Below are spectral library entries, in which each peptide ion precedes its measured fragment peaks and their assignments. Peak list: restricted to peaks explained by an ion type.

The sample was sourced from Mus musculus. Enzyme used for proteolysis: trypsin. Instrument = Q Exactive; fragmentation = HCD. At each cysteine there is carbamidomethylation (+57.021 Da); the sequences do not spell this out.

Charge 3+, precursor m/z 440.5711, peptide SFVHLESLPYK
102.055	5	imm(E)
110.072	31	imm(H)
120.081	41	imm(F)
129.102	20	y1-H2O
130.086	17	y1-NH3
136.075	8	imm(Y)
147.112	26	y1
204.117	6	y3++
207.113	100	a2
209.138	6	int VH-CO
233.128	15	int PY-CO
235.106	6	b2
237.134	29	int VH
261.122	7	int PY
310.176	8	y2
350.219	9	int VHL
407.226	32	y3
493.768	31	y8++
543.308	10	y9++
584.317	8	b5
616.836	5	y10++
736.388	11	y6
849.466	18	y7
Conf.: 99%

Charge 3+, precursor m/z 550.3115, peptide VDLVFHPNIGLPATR
120.081	35	imm(F)
169.097	18	int PA
187.108	14	a2
215.103	17	b2
222.631	9	y4++
229.119	13	int DL
285.134	18	int FH
328.187	19	b3
384.200	12	int VFH
444.254	44	y4
538.302	9	y10++
614.366	19	y6
661.368	13	y12++
717.922	18	y13++
775.427	23	y14++
938.538	100	y9
Conf.: 99%